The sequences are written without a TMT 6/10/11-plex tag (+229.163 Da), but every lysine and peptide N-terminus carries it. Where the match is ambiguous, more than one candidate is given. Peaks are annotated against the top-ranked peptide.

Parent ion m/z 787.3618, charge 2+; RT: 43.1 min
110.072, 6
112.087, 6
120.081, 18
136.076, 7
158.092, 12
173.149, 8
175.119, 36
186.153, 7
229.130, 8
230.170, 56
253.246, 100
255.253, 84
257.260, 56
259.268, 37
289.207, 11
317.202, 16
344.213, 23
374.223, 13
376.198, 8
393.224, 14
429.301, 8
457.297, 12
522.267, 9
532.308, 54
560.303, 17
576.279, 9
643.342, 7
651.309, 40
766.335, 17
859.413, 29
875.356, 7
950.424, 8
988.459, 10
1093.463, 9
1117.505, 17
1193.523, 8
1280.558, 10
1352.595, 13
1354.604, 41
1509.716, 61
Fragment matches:
175.12  y1
393.22  y3
522.27  y4
651.31  y5
766.34  y6
317.20  b1
374.22  b2
560.30  b3
158.09  y1-NH3
229.13  y2-NH3
376.20  y3-NH3
950.42  y8-CH4SO
1193.52  y10-CH4SO
643.34  b4-CH4SO
859.41  b6-CH4SO
988.46  b7-CH4SO
1117.51  b8-CH4SO
289.21  a1
532.31  a3
112.09  Imm-R-NH3
120.08  Imm-F
230.17  whole tag
Matches:
1. SGWM[Oxidation]TDEEFAR | 99%
Elemental formula: C65[13C]4H101N16[15N]O23S
Calculated mass: 1572.7081 Da
Matched intensity: 46%
Backbone bonds with an ion: 8 of 10
Residues whose order the peaks leave open: M4-T5, F9-A10

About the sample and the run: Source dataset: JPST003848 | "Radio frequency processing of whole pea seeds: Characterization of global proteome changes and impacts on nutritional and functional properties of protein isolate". Sample from Lathyrus oleraceus subsp. oleraceus. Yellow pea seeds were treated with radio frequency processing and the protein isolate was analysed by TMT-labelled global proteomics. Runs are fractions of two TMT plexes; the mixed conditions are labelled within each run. The sample: material: seed protein isolate. Peptides were generated by digestion with trypsin. The peptides were measured on Q Exactive.